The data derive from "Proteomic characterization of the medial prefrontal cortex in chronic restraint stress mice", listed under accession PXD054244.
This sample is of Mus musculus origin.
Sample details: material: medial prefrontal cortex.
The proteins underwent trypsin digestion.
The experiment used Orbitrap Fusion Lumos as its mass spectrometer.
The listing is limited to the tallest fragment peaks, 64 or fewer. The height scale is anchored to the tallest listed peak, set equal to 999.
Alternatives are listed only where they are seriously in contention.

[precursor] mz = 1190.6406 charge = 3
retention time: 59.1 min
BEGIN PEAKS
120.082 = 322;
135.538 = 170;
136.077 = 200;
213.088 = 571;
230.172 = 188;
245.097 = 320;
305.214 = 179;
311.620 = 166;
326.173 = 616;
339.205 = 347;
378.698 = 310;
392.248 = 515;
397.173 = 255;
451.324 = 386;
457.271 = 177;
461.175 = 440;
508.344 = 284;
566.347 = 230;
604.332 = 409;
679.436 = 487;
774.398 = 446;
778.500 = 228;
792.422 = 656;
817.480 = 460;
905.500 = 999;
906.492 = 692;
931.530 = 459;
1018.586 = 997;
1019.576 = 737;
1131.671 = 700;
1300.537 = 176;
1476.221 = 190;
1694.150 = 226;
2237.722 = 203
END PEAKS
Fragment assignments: 451.324 = y1 +K[+304.2071] | 566.347 = y2 +D | 679.436 = y3 +I | 778.500 = y4 +V | 392.248 = b1 +[+304.2071]-S | 604.332 = b3 +PD | 792.422 = b5 +TS | 905.500 = b6 +L | 1018.586 = b7 +L | 1131.671 = b8 +L | 774.398 = b5-H2O | 213.088 = PD internal | 245.097 = PM[+15.9949] internal | 326.173 = LPD internal | 461.175 = PM[+15.9949]TD internal | 120.082 = Imm-F | 305.214 = whole tag
Likeliest peptide: [+304.2071]-SPDTSLLLPDLLPM[+15.9949]TDPFGSTSDAVIDK[+304.2071]
Estimated confidence: 0.90
Precursor mass error: +7.9 ppm | Bond coverage: 10 of 27 | From protein: AP2-associated protein kinase 1 (Aak1, Q3UHJ0) | Residues: 795-822 | Observed mass: 3568.900 Da